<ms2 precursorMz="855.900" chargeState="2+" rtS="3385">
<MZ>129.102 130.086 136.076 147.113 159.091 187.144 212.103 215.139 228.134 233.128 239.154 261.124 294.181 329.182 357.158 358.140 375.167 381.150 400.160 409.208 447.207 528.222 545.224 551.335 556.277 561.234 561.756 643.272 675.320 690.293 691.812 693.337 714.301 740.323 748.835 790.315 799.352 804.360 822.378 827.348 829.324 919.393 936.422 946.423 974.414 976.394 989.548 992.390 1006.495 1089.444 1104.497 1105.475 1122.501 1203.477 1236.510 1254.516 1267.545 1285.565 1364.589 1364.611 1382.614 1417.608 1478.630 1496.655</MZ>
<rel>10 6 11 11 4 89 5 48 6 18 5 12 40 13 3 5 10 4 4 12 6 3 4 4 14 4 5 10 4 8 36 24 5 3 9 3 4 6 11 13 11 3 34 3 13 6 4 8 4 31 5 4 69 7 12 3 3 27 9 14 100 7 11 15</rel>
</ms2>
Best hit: TLNPYWNEHFDFK (almost certain, 99%)
Modifications: none
Monoisotopic mass: 1709.7838 Da
Intensity explained: 80%
Bond coverage: 11 of 12
From protein: E3 ubiquitin-protein ligase (SMACR_06117, A0A8S8ZZX6)
Organism: Sordaria macrospora
Observed mass: 1709.785 Da
Order not fixed by the main ion series: T1-L2
Fragment ions:
129.10 → y1-H2O
130.09 → y1-NH3
136.08 → immonium Y
147.11 → y1
159.09 → immonium W
187.14 → a2
212.10 → internal NP
215.14 → b2
228.13 → internal LN
233.13 → internal PY-CO
261.12 → internal PY
294.18 → y2
329.18 → b3
375.17 → internal NPY
381.15 → internal NEH
400.16 → internal HFD
409.21 → y3
528.22 → internal NEHF
556.28 → y4
561.76 → y8²⁺
675.32 → y5-H2O
690.29 → internal PYWNE
691.81 → y10²⁺
693.34 → y5
740.32 → y11-NH3²⁺
748.84 → y11²⁺
804.36 → y6-H2O
822.38 → y6
827.35 → internal PYWNEH
919.39 → y7-NH3
936.42 → y7
1104.50 → y8-H2O
1105.48 → y8-NH3
1122.50 → y8
1267.55 → y9-H2O
1285.57 → y9
1364.61 → y10-H2O
1382.61 → y10
1417.61 → b11
1496.66 → y11

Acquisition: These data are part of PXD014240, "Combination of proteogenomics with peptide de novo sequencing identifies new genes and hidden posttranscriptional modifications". The sample is from Sordaria macrospora. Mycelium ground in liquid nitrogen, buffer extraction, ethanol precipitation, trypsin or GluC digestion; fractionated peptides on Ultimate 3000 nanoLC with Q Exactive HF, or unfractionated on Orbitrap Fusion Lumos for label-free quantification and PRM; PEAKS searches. Experimental condition: strain: R19027 (wild type); genotype: wild type; genome: PRJNA391581; material: mycelium; time: 7 days; medium: BMM liquid medium; method: trypsin digestion, pH 8. The sample was digested using trypsin.